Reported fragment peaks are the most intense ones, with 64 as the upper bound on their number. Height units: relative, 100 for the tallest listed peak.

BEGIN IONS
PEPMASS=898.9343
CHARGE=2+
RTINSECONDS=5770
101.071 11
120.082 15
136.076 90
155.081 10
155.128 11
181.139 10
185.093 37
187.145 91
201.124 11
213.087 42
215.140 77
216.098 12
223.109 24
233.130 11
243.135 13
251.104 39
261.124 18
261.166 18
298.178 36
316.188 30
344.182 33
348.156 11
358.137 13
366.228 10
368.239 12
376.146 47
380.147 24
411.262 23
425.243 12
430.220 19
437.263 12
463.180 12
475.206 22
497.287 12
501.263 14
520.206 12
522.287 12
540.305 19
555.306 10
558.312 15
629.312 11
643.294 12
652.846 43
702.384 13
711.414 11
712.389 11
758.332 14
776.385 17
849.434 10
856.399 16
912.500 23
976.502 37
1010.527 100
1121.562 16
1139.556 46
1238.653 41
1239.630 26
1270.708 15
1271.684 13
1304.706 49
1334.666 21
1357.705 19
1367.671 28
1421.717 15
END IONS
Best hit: DPYSGSTISLFQAM(ox)QK(+8), probability 0.99
Calculated mass: 1795.8542 Da
Precursor mass error: -0.1 ppm
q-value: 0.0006
From protein: Plectin (PLEC, Q15149)
Protein's organism: Homo sapiens
Annotation: imm(Q) 101.071 | imm(F) 120.082 | imm(Y) 136.076 | y(1) 155.128 | a(2) 185.093 | b(2) 213.087 | a(3) 348.156 | b(3)-H2O 358.137 | b(3) 376.146 | y(3) 430.220 | b(4) 463.180 | y(4) 501.263 | b(5) 520.206 | y(5) 629.312 | y(6)-CH4SO 712.389 | y(6) 776.385 | y(8)-CH4SO 912.500 | y(8) 976.502 | y(12) 1334.666 | b(13) 1367.671 | y(13) 1421.717

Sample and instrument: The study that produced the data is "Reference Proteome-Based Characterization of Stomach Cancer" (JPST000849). The sample is from Homo sapiens. Experimental condition: strain: MKN-74; material: cells; health: stomach cancer; fraction: fraction 7. The protease here was trypsin. Fragmentation by HCD; spectra measured on Q Exactive.